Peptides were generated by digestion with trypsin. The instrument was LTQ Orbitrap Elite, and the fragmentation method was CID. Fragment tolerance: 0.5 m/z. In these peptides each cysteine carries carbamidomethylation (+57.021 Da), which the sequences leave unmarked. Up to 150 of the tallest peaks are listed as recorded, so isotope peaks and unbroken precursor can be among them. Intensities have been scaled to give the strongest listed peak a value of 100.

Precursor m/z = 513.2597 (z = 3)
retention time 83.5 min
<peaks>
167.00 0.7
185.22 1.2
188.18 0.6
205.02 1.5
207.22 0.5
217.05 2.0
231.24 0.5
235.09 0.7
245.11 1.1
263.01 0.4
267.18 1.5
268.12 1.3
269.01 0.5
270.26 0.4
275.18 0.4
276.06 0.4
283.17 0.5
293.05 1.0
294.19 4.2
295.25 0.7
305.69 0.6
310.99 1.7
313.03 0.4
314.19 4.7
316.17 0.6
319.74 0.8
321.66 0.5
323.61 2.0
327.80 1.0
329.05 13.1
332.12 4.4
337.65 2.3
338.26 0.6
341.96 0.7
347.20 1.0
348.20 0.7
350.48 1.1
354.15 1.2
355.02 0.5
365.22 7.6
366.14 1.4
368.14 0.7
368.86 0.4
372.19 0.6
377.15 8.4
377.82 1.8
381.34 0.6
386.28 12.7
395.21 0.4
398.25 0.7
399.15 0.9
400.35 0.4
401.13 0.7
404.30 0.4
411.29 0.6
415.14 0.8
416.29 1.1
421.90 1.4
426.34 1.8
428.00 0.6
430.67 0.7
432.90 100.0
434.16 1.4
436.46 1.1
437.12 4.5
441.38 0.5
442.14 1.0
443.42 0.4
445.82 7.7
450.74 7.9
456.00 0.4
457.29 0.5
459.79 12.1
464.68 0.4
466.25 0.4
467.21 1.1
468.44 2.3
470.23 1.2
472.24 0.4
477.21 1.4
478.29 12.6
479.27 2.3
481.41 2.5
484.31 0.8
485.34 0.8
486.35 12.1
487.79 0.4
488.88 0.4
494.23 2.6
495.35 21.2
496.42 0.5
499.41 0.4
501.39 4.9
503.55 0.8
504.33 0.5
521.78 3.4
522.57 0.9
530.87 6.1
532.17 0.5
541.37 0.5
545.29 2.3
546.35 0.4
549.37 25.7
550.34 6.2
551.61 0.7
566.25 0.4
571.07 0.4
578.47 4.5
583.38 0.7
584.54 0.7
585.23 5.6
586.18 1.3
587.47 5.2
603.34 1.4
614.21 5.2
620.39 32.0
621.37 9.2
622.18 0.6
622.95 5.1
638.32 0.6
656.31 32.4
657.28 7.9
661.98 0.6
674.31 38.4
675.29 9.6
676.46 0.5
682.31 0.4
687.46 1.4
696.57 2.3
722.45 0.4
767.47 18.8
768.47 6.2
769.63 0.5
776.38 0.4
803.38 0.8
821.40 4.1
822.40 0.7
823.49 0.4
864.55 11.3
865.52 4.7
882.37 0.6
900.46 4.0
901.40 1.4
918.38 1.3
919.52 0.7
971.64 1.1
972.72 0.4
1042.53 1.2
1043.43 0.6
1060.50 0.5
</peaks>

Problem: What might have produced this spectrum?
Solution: ESRDDAPFAALAFK (0.99)

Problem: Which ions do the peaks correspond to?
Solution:
* 294.19 = y2
* 337.65 = b6 2+
* 365.22 = y3
* 366.14 = y3 13C
* 377.15 = b7-H2O 2+
* 386.28 = b7 2+
* 432.90 = y8 2+
* 450.74 = b8-H2O 2+
* 459.79 = b8 2+
* 468.44 = y9 2+
* 478.29 = y4
* 479.27 = y4 13C
* 486.35 = b9-H2O 2+
* 495.35 = b9 2+
* 521.78 = b10-H2O 2+
* 530.87 = b10 2+
* 549.37 = y5
* 550.34 = y5 13C
* 585.23 = b5-H2O
* 586.18 = b5-H2O 13C
* 587.47 = b11 2+
* 620.39 = y6
* 621.37 = y6 13C
* 622.95 = b12 2+
* 656.31 = b6-H2O
* 674.31 = b6
* 675.29 = b6 13C
* 767.47 = y7
* 768.47 = y7 13C
* 864.55 = y8
* 865.52 = y8 13C
* 900.46 = b8-H2O
* 901.40 = b8-H2O 13C

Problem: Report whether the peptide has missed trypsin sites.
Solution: After R3; 1 in total.